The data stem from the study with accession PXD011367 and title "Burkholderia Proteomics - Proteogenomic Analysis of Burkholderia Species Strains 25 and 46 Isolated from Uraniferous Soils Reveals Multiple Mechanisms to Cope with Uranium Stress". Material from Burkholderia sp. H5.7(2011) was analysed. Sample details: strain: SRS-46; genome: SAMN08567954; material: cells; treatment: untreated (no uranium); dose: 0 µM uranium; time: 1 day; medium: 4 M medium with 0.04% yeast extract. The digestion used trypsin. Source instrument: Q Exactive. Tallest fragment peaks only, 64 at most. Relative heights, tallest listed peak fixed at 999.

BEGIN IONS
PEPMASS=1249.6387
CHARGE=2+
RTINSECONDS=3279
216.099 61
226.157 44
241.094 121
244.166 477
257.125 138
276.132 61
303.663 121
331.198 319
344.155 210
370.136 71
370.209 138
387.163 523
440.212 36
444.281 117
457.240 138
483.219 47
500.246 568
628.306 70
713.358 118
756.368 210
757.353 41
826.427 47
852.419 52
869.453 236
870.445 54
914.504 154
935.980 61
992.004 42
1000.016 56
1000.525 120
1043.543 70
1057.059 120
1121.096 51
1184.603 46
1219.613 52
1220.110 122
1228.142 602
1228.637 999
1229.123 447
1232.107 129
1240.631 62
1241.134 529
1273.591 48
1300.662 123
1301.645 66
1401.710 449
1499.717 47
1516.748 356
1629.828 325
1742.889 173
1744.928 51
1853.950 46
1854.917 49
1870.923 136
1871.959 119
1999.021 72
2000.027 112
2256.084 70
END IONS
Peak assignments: 244.17 y2 +PK, 331.20 y3 +S, 444.28 y4 +L, 914.50 y8, 1043.54 y9 +E, 1300.66 y11 +AW, 1401.71 y12 +T, 1516.75 y13 +D, 1629.83 y14 +I, 1742.89 y15 +I, 935.98 y16(2+) +Q, 1999.02 y17 +Q, 1000.02 y17(2+), 1184.60 y20(2+) +QQL, 387.16 b3 +[Carbamyl]-SQQ, 500.25 b4 +L, 628.31 b5 +Q, 756.37 b6 +Q, 869.45 b7 +I, 1854.92 b15, 226.16 y2-H2O, 1499.72 y13-NH3, 1853.95 y16-NH3, 241.09 b2-H2O, 370.14 b3-NH3, 483.22 b4-NH3, 852.42 b7-NH3, 1240.63 precursor-H2O(2+), 1241.13 precursor-NH3(2+), 257.13 internal QQ, 370.21 internal QQL, 1000.53 y17(2+) isotope, 2000.03 y17 isotope
Proposed peptide: [Carbamyl]-SQQLQQIIDTAWENRAELSPK (fairly confident)
PTMs: carbamylation on the N-terminus
Calculated monoisotopic mass: 2497.2561 Da
Error: +2.7 ppm
Intensity explained: 60%
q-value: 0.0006
Precursor neutral mass: 2497.263 Da
Order not fixed by the main ion series: A11-W12, N14-R15, A16-E17, P20-K21